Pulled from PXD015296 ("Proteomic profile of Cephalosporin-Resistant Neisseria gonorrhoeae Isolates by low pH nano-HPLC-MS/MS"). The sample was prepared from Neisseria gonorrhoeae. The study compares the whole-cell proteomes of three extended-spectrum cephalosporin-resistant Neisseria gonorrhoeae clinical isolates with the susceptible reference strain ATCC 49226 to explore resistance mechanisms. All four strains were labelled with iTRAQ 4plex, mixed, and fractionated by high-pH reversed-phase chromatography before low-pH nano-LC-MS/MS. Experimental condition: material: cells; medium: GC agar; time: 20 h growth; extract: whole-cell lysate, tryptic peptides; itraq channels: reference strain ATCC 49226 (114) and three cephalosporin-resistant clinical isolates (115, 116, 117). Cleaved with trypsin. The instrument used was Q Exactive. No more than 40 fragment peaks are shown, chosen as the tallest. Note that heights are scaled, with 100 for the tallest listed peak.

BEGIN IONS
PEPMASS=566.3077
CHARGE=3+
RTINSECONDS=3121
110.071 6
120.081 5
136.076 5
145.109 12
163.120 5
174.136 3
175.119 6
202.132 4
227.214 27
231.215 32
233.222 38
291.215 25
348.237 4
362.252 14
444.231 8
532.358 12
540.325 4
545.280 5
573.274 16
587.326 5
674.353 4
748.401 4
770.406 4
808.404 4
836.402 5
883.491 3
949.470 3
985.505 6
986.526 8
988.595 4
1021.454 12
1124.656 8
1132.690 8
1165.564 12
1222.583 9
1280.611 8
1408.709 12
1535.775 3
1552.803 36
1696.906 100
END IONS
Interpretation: (itraq4)-GAGNEIQLTDGIAK(itraq4) with a sodium ion in place of a proton (+21.982 Da) (unlocalised), 0.90
Protein: UTP--glucose-1-phosphate uridylyltransferase (gtaB, A0A1D3FGZ1)
Annotation: 291.215 (y1) | 362.252 (y2) | 532.358 (y4) | 770.406 (y6) | 883.491 (y7) | 1124.656 (y9) | 748.401 (y13^2+) | 202.132 (b1) | 444.231 (b4) | 573.274 (b5) | 1165.564 (b10) | 1222.583 (b11) | 174.136 (a1) | 545.280 (a5) | 1696.906 (precursor) | 145.109 (intact tag)